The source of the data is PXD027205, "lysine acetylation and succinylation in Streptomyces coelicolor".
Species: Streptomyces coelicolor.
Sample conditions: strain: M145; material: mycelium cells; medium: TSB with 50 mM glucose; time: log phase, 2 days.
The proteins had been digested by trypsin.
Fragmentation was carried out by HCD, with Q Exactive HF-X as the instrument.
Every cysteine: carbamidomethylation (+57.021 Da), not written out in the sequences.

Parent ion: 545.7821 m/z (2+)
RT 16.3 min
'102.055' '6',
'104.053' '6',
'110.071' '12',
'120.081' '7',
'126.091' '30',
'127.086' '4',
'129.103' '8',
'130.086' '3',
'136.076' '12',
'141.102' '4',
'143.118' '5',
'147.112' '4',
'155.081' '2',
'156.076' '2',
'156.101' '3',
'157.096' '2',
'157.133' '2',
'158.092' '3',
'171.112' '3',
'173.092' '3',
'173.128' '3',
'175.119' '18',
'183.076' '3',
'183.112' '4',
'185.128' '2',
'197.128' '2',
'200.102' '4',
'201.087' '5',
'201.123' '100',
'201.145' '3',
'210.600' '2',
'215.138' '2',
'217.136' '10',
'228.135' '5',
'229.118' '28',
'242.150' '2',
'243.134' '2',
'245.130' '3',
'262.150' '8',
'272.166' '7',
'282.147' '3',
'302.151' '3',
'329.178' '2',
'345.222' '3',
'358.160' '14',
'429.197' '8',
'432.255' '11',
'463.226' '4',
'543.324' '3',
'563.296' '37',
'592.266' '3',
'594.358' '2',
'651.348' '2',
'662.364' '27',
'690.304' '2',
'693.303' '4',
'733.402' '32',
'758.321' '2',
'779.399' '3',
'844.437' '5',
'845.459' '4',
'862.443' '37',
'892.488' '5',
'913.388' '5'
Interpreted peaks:
175.119,y1
262.150,y2
432.255,y3
563.296,y4
662.364,y5
733.402,y6
862.443,y7
229.118,b2
358.160,b3
429.197,b4
158.092,y1-NH3
844.437,y7-H2O
201.123,a2
171.112,internal AV
173.092,internal EA-CO
183.076,internal EA-H2O
201.087,internal EA
215.138,internal IE-CO
243.134,internal IE
302.151,internal MK[+42.0106]
102.055,E immonium
104.053,M immonium
126.091,K(ac)-NH3 immonium
143.118,K(ac) immonium
Suggested sequence: DIEAVMK[+42.0106]SR [almost certain, 99%]
Calculated monoisotopic mass: 1089.5488 Da | Cleavages seen: 7 of 8 | Neutral mass: 1089.550 Da